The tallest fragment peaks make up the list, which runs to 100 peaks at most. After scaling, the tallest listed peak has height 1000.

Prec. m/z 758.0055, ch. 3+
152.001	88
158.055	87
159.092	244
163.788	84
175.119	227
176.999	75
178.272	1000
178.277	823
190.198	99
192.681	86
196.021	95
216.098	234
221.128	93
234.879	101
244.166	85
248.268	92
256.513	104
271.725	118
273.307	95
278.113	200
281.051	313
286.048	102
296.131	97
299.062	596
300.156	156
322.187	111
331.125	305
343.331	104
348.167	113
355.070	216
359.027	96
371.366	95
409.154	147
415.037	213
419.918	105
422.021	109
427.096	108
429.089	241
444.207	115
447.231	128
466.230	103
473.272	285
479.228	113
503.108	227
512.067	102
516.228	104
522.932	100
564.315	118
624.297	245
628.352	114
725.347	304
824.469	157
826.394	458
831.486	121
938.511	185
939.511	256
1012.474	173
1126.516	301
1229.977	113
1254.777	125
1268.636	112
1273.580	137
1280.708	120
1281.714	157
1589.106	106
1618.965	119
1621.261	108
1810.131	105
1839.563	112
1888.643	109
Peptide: SQDIMYNFFNWTTYENAK, 0.99
Modifications: none
Elemental formula: C104H142N24O32S
Monoisotopic mass: 2270.9943 Da
Share of listed intensity explained: 22%
Protein: Origin recognition complex subunit 1 (ORC1, P54784)
Residues: 575-592
Taxon: Saccharomyces cerevisiae
Measured neutral mass: 2270.995 Da
Labelled peaks: 826.394 y7+, 331.125 b3+, 725.347 y6+, 1126.516 y9+, 624.297 y5+, 159.092 imm(W), 216.098 b2+, 1012.474 y8+, 409.154 internal MYN, 1273.580 y10+, 444.207 b4+

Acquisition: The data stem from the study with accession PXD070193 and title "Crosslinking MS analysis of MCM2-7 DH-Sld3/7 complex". In terms of species, the sample is from Saccharomyces cerevisiae. Experimental condition: run type: fraction series; material: purified MCM2-7 double hexamer-Sld3/Sld7 protein complex; treatment: BS3 crosslinking; dose: 5 mM BS3; extract: tryptic peptides, size exclusion enriched crosslinked peptides; fraction: SEC fraction 10. The proteins were cleaved with trypsin. Instrument | Orbitrap Fusion Lumos.